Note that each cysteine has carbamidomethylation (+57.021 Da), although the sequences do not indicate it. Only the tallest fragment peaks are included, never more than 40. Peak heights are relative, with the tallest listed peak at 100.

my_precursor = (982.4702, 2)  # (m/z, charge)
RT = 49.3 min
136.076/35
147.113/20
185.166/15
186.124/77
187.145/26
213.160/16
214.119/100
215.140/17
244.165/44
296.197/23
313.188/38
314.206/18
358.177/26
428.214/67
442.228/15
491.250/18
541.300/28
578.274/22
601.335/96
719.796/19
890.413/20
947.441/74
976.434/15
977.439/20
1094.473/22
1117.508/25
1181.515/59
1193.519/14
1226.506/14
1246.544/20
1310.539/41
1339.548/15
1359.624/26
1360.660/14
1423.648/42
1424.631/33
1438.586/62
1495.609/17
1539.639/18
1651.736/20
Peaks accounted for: 214.12 [b2] | 186.12 [a2] | 947.44 [y10] | 428.21 [b4] | 1181.52 [y12] | 1423.65 [y14] | 1310.54 [y13] | 313.19 [b3] | 541.30 [b5] | 1117.51 [y12-CH4SO] | 578.27 [y6] | 1094.47 [y11] | 147.11 [y1] | 890.41 [y9] | 1651.74 [y16] | 491.25 [y5]
Proposed sequence: NVVDILESM[Oxidation]GPNTSGTDAK (confident)
Chemical formula: C80H134N22O33S | Calculated mass: 1962.9204 Da | Explained intensity: 52% | From protein: Phosphoglycerate kinase (CAUS1442_LOCUS5237, A0A7R9ZL45)

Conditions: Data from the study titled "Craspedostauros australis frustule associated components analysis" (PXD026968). The sample under study is from Craspedostauros australis. Proteomic characterization of frustule associated components (FACs) from the fouling diatom Craspedostauros australis, to identify the polypeptide (caFAP1) that forms the cell wall coating. Anion-exchange purified FACs were analysed as gel bands, and the whole urea/DTT cell wall extract was analysed in gel pieces. Sample conditions: material: frustule (cell wall) extract. Digestion enzyme: trypsin. Instrument: Q Exactive HF.